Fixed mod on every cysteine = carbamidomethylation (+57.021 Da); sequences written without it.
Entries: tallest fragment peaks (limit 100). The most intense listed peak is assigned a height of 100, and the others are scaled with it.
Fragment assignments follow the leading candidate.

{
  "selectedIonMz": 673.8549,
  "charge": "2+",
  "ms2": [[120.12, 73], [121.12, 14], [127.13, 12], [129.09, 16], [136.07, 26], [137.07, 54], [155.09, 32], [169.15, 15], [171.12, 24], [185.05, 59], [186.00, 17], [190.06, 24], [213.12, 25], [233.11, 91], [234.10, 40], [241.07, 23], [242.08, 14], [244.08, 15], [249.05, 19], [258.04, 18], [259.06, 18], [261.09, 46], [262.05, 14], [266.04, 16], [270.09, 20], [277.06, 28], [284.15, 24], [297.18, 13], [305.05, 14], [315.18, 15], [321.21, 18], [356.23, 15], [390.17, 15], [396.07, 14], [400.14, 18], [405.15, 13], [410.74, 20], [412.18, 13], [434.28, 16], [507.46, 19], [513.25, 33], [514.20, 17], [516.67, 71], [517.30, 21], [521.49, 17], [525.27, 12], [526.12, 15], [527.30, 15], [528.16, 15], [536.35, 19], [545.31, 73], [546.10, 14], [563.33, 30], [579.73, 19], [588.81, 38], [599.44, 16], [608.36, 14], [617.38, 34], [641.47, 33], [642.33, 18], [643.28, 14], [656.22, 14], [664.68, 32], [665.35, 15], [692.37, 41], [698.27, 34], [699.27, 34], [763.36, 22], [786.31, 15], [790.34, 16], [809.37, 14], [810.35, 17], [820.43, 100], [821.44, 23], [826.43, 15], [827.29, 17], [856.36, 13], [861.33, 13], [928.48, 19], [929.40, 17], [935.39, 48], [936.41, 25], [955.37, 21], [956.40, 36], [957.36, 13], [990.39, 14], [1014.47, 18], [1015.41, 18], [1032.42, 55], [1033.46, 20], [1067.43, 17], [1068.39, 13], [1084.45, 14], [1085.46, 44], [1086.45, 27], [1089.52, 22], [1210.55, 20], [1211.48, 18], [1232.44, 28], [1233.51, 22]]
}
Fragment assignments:
mz,ion
820.43,y7
545.31,y10++ or y4-H2O
516.67,y9++
185.05,y1
1032.42,y9
935.39,y8
692.37,y5
588.81,y11++
617.38,y12++
664.68,precursor-H2O++
563.33,y4
936.41,y8 isotope
171.12,b2
821.44,y7 isotope
1089.52,y10
763.36,y6
1033.46,y9 isotope
410.74,y7++
258.04,b3
1014.47,y9-H2O
321.21,y2
434.28,y3
315.18,b4
527.30,b6
297.18,b4-H2O
412.18,b5
Assignment: LGSGPDGAEEIK[Label:13C(6)15N(2)]R[Label:13C(6)15N(4)], probability 0.99
PTMs: a heavy SILAC label on K12 and a heavy SILAC label on R13; Molecular formula: C43[13C]12H93N11[15N]6O21; Monoisotopic mass: 1345.6957 Da; Error: -0.3 ppm; Protein's organism: Homo sapiens; Measured neutral mass: 1345.695 Da; Residues whose order the peaks leave open: none

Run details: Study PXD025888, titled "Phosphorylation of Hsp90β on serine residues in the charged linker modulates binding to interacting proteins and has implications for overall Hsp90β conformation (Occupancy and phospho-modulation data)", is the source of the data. The sample is from Homo sapiens. Instrument of acquisition: Orbitrap Fusion. Expect fragment mass errors of up to 0.5 m/z.